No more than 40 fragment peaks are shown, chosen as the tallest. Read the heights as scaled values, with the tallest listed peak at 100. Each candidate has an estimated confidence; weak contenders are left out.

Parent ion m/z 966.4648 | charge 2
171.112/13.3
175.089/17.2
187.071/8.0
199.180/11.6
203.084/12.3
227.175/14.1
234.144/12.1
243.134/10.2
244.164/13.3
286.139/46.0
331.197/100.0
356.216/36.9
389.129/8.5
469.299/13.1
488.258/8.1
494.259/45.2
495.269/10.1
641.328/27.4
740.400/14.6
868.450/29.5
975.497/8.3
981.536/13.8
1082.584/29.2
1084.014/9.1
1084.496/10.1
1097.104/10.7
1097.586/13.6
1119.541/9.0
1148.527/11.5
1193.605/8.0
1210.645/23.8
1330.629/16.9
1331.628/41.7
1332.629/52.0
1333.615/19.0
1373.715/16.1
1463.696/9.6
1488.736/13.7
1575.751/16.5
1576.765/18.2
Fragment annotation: 234.14 = y2 +SK, 331.20 = y3 +P, 494.26 = y4 +Y, 641.33 = y5 +F, 740.40 = y6 +V, 868.45 = y7 +Q, 981.54 = y8 +I, 1082.58 = y9 +T, 1210.65 = y10 +Q, 1373.72 = y11 +Y, 1488.74 = y12 +D, 1575.75 = y13 +S, 171.11 = b2 +GI, 286.14 = b3 +D, 1193.61 = y10-NH3, 187.07 = internal DA, 389.13 = internal DASD, 1576.77 = y13 iso1
Possible identities:
* GIDASDYQTIQVFYPSK | 0.99
Molecular formula: C88H130N20O29; Precursor mass error: -8.4 ppm; Matched intensity: 55%; Backbone bonds with an ion: 14 of 16; Observed mass: 1930.915 Da

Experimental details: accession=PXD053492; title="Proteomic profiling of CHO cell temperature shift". The sample material stems from Cricetulus griseus. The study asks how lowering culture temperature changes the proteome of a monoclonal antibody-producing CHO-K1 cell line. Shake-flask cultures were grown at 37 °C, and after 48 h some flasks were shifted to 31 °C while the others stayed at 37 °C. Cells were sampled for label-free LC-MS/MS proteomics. Protease for the digest: trypsin. Fragmentation by HCD; spectra measured on Orbitrap Eclipse.